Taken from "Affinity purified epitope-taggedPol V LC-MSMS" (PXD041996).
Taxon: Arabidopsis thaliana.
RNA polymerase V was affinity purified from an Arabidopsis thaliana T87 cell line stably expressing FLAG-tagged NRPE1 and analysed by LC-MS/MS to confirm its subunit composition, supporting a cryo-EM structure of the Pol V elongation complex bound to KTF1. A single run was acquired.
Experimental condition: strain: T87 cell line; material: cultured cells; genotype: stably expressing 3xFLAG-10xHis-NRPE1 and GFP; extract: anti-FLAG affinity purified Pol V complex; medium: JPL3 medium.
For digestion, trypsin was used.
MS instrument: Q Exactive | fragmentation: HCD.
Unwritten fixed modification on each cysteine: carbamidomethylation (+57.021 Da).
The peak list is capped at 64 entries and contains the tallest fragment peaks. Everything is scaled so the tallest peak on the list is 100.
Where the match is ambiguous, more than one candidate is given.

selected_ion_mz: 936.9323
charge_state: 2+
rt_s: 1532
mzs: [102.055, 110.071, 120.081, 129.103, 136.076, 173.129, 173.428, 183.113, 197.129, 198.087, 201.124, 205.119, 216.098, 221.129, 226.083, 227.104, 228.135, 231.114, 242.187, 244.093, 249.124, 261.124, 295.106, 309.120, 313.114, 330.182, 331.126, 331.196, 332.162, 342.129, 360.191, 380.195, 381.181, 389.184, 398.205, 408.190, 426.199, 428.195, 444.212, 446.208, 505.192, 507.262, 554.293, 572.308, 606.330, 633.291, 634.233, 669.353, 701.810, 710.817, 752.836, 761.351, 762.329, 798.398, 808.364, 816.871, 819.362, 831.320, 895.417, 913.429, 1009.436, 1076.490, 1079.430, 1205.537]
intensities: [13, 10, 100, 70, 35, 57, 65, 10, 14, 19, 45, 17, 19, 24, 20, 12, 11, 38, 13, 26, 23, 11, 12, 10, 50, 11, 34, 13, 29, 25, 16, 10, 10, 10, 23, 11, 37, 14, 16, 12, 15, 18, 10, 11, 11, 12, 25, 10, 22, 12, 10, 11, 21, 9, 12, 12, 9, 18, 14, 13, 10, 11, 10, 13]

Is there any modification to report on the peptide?
None to report.

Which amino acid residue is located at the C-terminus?
The residue is serine (S).

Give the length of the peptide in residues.
Residues: 17.

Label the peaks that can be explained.
205.12 -> y2 | 244.09 -> b2 | 331.13 -> b3 | 444.21 -> b4 | 572.31 -> b5 | 669.35 -> b6 | 798.40 -> b7 | 913.43 -> b8 | 1076.49 -> b9 | 1205.54 -> b10 | 710.82 -> b13^2 | 226.08 -> b2-H2O | 313.11 -> b3-H2O | 426.20 -> b4-H2O | 554.29 -> b5-H2O | 895.42 -> b8-H2O | 701.81 -> b13-H2O^2 | 102.06 -> a1 | 216.10 -> a2 | 342.13 -> int. PED | 505.19 -> int. PEDY | 634.23 -> int. PEDYE | 120.08 -> imm F | 136.08 -> imm Y

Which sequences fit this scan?
ENSLKPEDYEGGTFTVS [very strong, 99%]

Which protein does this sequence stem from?
Dihydrolipoyllysine-residue acetyltransferase component 2 of pyruvate dehydrogenase complex, mitochondrial (At3g13930, Q8RWN9), residues 441 to 457; number of other genes with the same peptide: 6.

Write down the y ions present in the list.
y2.

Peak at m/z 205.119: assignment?
Peak at m/z 205.119, assigned y2: the last 2 residues (VS), charge 1+.